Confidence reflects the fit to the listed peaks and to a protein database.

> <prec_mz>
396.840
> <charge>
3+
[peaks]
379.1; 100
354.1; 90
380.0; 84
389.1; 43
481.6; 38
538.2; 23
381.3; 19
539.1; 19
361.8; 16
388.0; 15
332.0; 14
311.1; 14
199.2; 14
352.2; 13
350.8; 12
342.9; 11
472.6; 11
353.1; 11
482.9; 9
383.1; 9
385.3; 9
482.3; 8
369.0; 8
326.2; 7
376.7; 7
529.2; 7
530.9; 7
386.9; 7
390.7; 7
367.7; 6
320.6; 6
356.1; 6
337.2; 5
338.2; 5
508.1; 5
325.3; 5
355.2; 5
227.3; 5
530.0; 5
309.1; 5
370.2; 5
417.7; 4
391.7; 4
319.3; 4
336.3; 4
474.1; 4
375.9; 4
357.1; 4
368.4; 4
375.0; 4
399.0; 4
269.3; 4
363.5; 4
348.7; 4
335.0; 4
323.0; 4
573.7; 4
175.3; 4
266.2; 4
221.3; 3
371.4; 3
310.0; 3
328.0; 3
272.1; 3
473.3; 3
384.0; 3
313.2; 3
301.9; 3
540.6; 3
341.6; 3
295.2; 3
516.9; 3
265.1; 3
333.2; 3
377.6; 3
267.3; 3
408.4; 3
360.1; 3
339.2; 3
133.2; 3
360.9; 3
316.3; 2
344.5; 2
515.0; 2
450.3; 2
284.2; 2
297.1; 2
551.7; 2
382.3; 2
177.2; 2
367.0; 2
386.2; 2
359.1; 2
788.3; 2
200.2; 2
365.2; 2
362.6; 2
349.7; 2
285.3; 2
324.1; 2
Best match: no confident match

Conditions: The sample derives from Mus musculus. The mass spectrometer used for acquisition was LTQ Orbitrap Elite. Fragments were measured at unit resolution, so match them within 0.5 m/z.